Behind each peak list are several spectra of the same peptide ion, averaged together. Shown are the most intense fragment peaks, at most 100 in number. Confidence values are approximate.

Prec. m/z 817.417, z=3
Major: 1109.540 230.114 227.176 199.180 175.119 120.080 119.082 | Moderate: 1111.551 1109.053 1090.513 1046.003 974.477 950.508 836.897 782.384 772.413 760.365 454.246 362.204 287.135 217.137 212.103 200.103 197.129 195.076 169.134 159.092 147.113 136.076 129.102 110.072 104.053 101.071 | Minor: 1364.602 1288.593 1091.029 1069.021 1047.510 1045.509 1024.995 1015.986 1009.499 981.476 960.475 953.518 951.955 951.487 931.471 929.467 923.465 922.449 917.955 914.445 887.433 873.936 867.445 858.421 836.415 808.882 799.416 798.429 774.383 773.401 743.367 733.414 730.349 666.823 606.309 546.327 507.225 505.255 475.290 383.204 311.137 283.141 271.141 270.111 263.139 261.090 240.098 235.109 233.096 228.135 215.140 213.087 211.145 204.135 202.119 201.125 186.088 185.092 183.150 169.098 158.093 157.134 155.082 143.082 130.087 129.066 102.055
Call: TQGAAAFEGAVIAY(carb)EPVWAIGTGK (0.90)
Modified residues: carbamylation on Y14
Protein: Triosephosphate isomerase (tpiA, P0A858)
Location: 153-176
Organism: Escherichia coli
Matched peaks:
immonium Q	101.071
immonium E	102.055
immonium F	120.080
y1-H2O	129.102
y1-NH3	130.087
immonium Y	136.076
y1	147.113
immonium W	159.092
a2	202.119
y2	204.135
b2-H2O	212.103
b2-NH3	213.087
b2	230.114
b3-NH3	270.111
b3	287.135
y4	362.204
y5	475.290
y6	546.327

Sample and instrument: The sample was obtained from Escherichia coli. MS/MS fragmentation: HCD.